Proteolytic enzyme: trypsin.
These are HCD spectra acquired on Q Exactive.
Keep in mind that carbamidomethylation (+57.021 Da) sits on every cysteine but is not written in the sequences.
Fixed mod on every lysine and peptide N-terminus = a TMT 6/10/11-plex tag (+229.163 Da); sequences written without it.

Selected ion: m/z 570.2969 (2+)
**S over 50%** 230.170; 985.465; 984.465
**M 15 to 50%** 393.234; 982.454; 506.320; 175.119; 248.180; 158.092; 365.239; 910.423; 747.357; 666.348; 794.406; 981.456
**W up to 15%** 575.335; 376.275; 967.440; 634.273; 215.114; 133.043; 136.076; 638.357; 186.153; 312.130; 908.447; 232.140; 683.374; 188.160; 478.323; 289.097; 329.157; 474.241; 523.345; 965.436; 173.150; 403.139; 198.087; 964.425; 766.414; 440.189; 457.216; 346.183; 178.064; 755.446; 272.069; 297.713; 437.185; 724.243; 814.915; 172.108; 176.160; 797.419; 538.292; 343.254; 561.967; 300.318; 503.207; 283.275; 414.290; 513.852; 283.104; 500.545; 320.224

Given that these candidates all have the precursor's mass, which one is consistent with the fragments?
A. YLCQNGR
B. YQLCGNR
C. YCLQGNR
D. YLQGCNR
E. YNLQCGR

Answer: A, YLCQNGR.

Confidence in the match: confident, 99%
Assignments: {"y1": 175.119, "y2": 232.140, "y3": 346.183, "y4": 474.241, "y5": 634.273, "y6": 747.357, "b1": 393.234, "b2": 506.320, "b3": 666.348, "b4": 794.406, "b5": 908.447, "y1-NH3": 158.092, "y2-NH3": 215.114, "y3-NH3": 329.157, "y4-NH3": 457.216, "a1": 365.239, "a2": 478.323, "a3": 638.357, "a4": 766.414, "internal CQN": 403.139, "C(cam) immonium": 133.043, "Y immonium": 136.076, "tag ion": 230.170}